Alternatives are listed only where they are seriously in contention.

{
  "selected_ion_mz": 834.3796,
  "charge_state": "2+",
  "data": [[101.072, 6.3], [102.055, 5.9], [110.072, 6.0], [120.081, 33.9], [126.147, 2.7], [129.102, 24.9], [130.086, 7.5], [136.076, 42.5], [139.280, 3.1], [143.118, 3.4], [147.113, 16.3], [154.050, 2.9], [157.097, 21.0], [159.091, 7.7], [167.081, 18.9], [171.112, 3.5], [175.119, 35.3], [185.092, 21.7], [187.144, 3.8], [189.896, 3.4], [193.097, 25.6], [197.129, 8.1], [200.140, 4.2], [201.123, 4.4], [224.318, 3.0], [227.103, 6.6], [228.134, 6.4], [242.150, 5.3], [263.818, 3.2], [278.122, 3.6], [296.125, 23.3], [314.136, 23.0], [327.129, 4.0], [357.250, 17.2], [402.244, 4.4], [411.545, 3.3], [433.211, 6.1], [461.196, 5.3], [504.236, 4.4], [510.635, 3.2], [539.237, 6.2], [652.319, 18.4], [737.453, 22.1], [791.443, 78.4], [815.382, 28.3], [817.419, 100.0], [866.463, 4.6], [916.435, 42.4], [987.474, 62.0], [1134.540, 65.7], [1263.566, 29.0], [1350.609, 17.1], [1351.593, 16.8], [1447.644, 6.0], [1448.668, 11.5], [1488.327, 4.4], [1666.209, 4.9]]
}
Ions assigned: Imm-E (102.055), Imm-F (120.081), Imm-Y (136.076), internal PS-CO (157.097), internal PS-H2O (167.081), y1 (175.119), internal PS (185.092), a2 (193.097), internal LN-CO (200.140), internal LN (228.134), internal PSE-H2O (296.125), internal PSE (314.136), y4 (539.237), y5 (652.319), y6 (815.382), y7 (916.435), y8 (987.474), y9 (1134.540), y10 (1263.566), y11 (1350.609), y12 (1447.644)
First choice: GYPSEFATYLNFCR
ID confidence: almost certain
Could also be: nothing close
Molecular formula: C77H106N18O22S
Theoretical neutral mass: 1666.7450 Da
Precursor mass error: -0.2 ppm
Backbone bonds with an ion: 10 of 13
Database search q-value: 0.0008
From protein: Casein kinase I isoform delta (CSNK1D, P48730)
Protein positions: 243-256

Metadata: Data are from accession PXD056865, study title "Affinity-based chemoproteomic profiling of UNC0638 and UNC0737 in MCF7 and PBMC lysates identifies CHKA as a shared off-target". Sample from Homo sapiens. Conditions of this sample: strain: MCF7; material: whole cell lysate; extract: affinity pull-down on immobilised UNC0965 (biotinylated UNC0638). Protease: trypsin. Run on Q Exactive. Charge deconvolution was applied to those fragments whose charge was readable.